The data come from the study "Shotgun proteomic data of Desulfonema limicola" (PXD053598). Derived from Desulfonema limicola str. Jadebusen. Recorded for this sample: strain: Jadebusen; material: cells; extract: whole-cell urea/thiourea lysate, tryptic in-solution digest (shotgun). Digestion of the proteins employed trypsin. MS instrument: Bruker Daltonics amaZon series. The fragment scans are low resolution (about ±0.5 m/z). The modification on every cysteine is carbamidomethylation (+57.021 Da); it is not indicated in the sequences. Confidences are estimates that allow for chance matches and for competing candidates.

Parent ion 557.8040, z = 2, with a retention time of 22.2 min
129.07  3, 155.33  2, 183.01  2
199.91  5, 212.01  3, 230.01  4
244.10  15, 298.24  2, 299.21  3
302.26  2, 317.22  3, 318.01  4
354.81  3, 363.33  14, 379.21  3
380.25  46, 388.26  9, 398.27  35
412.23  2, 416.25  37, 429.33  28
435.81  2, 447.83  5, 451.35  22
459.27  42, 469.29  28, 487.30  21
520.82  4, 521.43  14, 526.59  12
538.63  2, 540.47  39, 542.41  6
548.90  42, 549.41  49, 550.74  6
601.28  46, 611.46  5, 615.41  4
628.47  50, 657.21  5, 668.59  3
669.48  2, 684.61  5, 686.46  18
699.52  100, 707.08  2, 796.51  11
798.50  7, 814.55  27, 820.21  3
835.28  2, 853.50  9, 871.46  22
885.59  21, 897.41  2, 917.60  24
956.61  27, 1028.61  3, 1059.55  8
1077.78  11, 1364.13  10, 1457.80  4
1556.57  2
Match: GTASVAAQQGPK
Posterior probability: 99%
Close rivals: -
Mods: none
Elemental formula: C46H79N15O17
Theoretical neutral mass: 1113.5778 Da
Error: +14.0 ppm
Explained intensity: 54%
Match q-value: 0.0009
Protein: Extracellular solute-binding protein, family 5 (dnl_63590, A0A975BEN9)
Protein's organism: Desulfonema limicola
Neutral mass: 1113.593 Da
Annotation: y2 244.10; b4-H2O 299.21; b4 317.22; a5 388.26; b5-H2O 398.27; y4-NH3 412.23; b5 416.25; y4 429.33; b6-H2O 469.29; b6 487.30; parent-H2O^2 548.90; y6-NH3 611.46; y6 628.47; b8 686.46; y7 699.52; b9-H2O 796.51; y8 798.50; b9 814.55; b10-H2O 853.50; b10 871.46; y9 885.59; y10 956.61